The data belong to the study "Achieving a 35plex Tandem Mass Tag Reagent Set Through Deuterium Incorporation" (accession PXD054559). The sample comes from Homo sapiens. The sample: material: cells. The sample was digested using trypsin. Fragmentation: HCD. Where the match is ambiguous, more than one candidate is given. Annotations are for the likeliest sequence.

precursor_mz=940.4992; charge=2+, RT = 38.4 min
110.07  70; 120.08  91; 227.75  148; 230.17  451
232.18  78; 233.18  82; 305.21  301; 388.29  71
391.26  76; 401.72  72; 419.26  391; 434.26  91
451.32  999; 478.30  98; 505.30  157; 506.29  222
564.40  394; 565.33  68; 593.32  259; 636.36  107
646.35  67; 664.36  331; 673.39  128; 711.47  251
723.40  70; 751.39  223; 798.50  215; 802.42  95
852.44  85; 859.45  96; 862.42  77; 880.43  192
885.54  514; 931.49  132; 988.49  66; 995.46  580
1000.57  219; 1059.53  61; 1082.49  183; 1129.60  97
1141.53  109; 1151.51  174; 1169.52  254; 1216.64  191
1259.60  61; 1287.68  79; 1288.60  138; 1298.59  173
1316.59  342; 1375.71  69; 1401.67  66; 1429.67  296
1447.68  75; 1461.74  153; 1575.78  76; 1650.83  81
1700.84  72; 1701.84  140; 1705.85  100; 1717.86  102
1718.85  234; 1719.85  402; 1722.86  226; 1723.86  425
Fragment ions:
120.08  imm F
305.21  cleaved tag
391.26  a1
419.26  b1
451.32  y1
478.30  a2
506.29  b2
564.40  y2
565.33  a3
593.32  b3
636.36  a4
646.35  b4-H2O
664.36  b4
711.47  y3
723.40  a5
751.39  b5
798.50  y4
852.44  a6
862.42  b6-H2O
880.43  b6
885.54  y5
931.49  p-H2O++
995.46  b7
1000.57  y6
1082.49  b8
1129.60  y7
1141.53  a9
1151.51  b9-H2O
1169.52  b9
1216.64  y8
1287.68  y9
1288.60  a10
1298.59  b10-H2O
1316.59  b10
1429.67  b11
1461.74  y11
Candidate: (tmtpro)-NSSASEDSSFLK(tmtpro) 99%
Precursor error: +1.0 ppm | Matched intensity: 68% | Source protein: Very large A-kinase anchor protein (CRYBG3, Q68DQ2) | Position in protein: 1019-1030 | Organism: Homo sapiens | Neutral mass: 1878.984 Da | Order taken from the database: none